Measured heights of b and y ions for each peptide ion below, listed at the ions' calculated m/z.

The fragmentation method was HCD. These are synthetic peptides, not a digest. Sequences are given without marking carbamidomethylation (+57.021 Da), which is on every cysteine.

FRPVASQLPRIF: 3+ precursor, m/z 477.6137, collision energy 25
166.086, 5 <y1>
250.653, 1 <b4 2+>
266.666, 13 <y4 2+>
279.170, 1 <y2>
286.171, 7 <b5 2+>
304.177, 2 <b2>
323.208, 3 <y5 2+>
329.687, 7 <b6 2+>
387.237, 1 <y6 2+>
393.716, 9 <b7 2+>
430.753, 1 <y7 2+>
435.271, 1 <y3>
450.259, 6 <b8 2+>
466.272, 4 <y8 2+>
500.298, 6 <b4>
532.324, 100 <y4>
571.335, 19 <b5>
576.835, 2 <b10 2+>
633.378, 2 <b11 2+>
642.383, 1 <y11 2+>
645.408, 20 <y5>
658.367, 7 <b6>
773.467, 4 <y6>
786.426, 38 <b7>
860.499, 1 <y7>
899.510, 4 <b8>

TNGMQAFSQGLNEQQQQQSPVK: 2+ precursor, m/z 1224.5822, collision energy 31
147.113, 20 <y1>
216.098, 23 <b2>
246.181, 6 <y2>
273.119, 63 <b3>
343.234, 84 <y3>
404.160, 21 <b4>
430.266, 81 <y4>
532.218, 22 <b5>
558.325, 29 <y5>
603.255, 37 <b6>
686.383, 38 <y6>
750.324, 21 <b7>
814.442, 44 <y7>
837.356, 9 <b8>
923.458, 3 <y16 2+>
942.500, 35 <y8>
965.415, 8 <b9>
1022.436, 7 <b10>
1023.006, 3 <y18 2+>
1070.559, 39 <y9>
1135.520, 6 <b11>
1199.601, 35 <y10>
1249.563, 3 <b12>
1313.644, 81 <y11>
1378.606, 5 <b13>
1426.729, 25 <y12>
1483.750, 100 <y13>
1506.664, 3 <b14>
1611.808, 23 <y14>
1698.841, 78 <y15>
1845.909, 35 <y16>
1916.946, 22 <y17>

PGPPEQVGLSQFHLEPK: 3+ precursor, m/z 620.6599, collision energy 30
147.113, 27 <y1>
155.081, 42 <b2>
187.108, 19 <y3 2+>
244.166, 100 <y2>
252.134, 10 <b3>
312.179, 9 <y5 2+>
349.187, 9 <b4>
373.208, 8 <y3>
385.713, 7 <y6 2+>
478.230, 12 <b5>
486.292, 11 <y4>
493.259, 17 <y8 2+>
549.801, 13 <y9 2+>
578.311, 14 <y10 2+>
606.288, 29 <b6>
623.351, 19 <y5>
627.846, 7 <y11 2+>
687.844, 13 <b13 2+>
705.357, 13 <b7>
744.386, 11 <b14 2+>
756.396, 7 <y13 2+>
762.378, 29 <b8>
770.420, 24 <y6>
804.923, 42 <y14 2+>
808.907, 30 <b15 2+>
853.449, 29 <y15 2+>
875.462, 8 <b9>
881.960, 21 <y16 2+>
898.478, 11 <y7>
985.510, 28 <y8>
1098.594, 6 <y9>
1155.616, 21 <y10>
1254.684, 6 <y11>

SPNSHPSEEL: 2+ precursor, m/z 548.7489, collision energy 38
132.102, 100 <y1>
185.092, 58 <b2>
261.145, 8 <y2>
262.117, 3 <b5 2+>
299.135, 17 <b3>
310.643, 18 <b6 2+>
354.159, 14 <b7 2+>
386.167, 15 <b4>
390.187, 12 <y3>
418.680, 7 <b8 2+>
477.219, 23 <y4>
523.226, 68 <b5>
574.272, 51 <y5>
620.279, 12 <b6>
707.311, 12 <b7>
711.331, 8 <y6>
798.363, 6 <y7>
836.353, 32 <b8>
912.406, 20 <y8>
965.396, 27 <b9>
1009.458, 4 <y9>

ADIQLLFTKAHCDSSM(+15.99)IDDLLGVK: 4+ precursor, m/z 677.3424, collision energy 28
147.113, 17 <y1>
187.071, 22 <b2>
300.155, 13 <b3>
303.203, 19 <y3>
416.287, 22 <y4>
428.214, 6 <b4>
436.758, 8 <y8 2+>
510.276, 11 <y9 2+>
529.371, 12 <y5>
541.298, 16 <b5>
644.398, 44 <y6>
654.382, 17 <b6>
722.690, 12 <y19 3+>
757.377, 7 <b13 2+>
759.425, 100 <y7>
800.893, 11 <b14 2+>
803.071, 9 <y21 3+>
840.766, 17 <y22 3+>
844.409, 26 <b15 2+>
872.509, 41 <y8>
917.927, 40 <b16 2+>
1089.496, 9 <b19 2+>

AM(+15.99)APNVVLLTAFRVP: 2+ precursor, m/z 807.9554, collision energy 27
116.071, 19 <y1>
219.080, 74 <b2>
290.117, 76 <b3>
371.240, 14 <y3>
518.309, 66 <y4>
589.346, 67 <y5>
600.281, 38 <b6>
663.401, 55 <y12 2+>
690.393, 72 <y6>
698.919, 22 <y13 2+>
699.349, 25 <b7>
700.890, 24 <b13 2+>
750.424, 30 <b14 2+>
803.477, 49 <y7>
812.433, 17 <b8>
916.561, 90 <y8>
1015.630, 57 <y9>
1026.565, 12 <b10>
1097.602, 22 <b11>
1325.794, 100 <y12>
1396.831, 30 <y13>

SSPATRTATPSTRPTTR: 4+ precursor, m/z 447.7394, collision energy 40
175.071, 13 <b2>
175.119, 18 <y1>
409.728, 6 <y7 2+>
458.254, 25 <y8 2+>
474.267, 21 <y4>
482.599, 20 <y13 3+>
506.278, 83 <y14 3+>
508.778, 5 <y9 2+>
538.629, 100 <y15 3+>
567.639, 4 <y16 3+>
594.820, 9 <y11 2+>
706.368, 4 <b14 2+>

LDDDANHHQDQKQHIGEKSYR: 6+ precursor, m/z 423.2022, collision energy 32
175.119, 33 <y1>
213.111, 9 <y3 2+>
229.118, 7 <b2>
247.129, 3 <y6 3+>
277.158, 9 <y4 2+>
330.510, 5 <y8 3+>
338.182, 34 <y2>
344.145, 3 <b3>
370.190, 32 <y6 2+>
425.214, 83 <y3>
426.732, 31 <y7 2+>
458.581, 4 <y11 3+>
459.172, 2 <b4>
495.262, 27 <y8 2+>
553.309, 31 <y4>
559.291, 6 <y9 2+>
585.296, 22 <y14 3+>
623.339, 11 <y10 2+>
630.982, 8 <y15 3+>
661.296, 3 <b17 3+>
668.996, 4 <y16 3+>
682.352, 12 <y5>
687.368, 6 <y11 2+>
692.675, 2 <y17 3+>
739.373, 100 <y6>
744.881, 7 <y12 2+>
808.911, 5 <y13 2+>
852.457, 22 <y7>
877.440, 5 <y14 2+>
989.516, 10 <y8>

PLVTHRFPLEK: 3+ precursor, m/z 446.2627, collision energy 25
147.113, 12 <y1>
211.144, 19 <b2>
276.155, 4 <y2>
310.213, 4 <b3>
352.714, 2 <b6 2+>
389.239, 1 <y3>
395.235, 1 <y6 2+>
411.260, 1 <b4>
426.248, 5 <b7 2+>
463.764, 8 <y7 2+>
474.774, 2 <b8 2+>
486.292, 3 <y4>
514.288, 24 <y8 2+>
531.316, 5 <b9 2+>
548.319, 1 <b5>
563.822, 100 <y9 2+>
595.838, 19 <b10 2+>
620.364, 68 <y10 2+>
633.361, 2 <y5>
789.462, 2 <y6>
851.489, 3 <b7>
926.521, 1 <y7>
1027.568, 2 <y8>

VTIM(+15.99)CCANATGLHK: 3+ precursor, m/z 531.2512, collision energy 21
147.113, 4 <y1>
201.123, 30 <b2>
278.166, 1 <y5 2+>
284.172, 2 <y2>
313.685, 3 <y6 2+>
314.207, 1 <b3>
370.706, 5 <y7 2+>
397.256, 1 <y3>
406.225, 3 <y8 2+>
454.277, 7 <y4>
461.243, 6 <b4>
486.240, 4 <y9 2+>
555.325, 16 <y5>
566.255, 20 <y10 2+>
621.273, 2 <b5>
626.362, 11 <y6>
639.773, 51 <y11 2+>
696.315, 100 <y12 2+>
723.320, 4 <b13 2+>
740.405, 11 <y7>
746.839, 46 <y13 2+>
781.304, 3 <b6>
811.442, 3 <y8>
852.341, 2 <b7>
966.384, 2 <b8>
971.473, 1 <y9>
1037.421, 1 <b9>
1131.503, 2 <y10>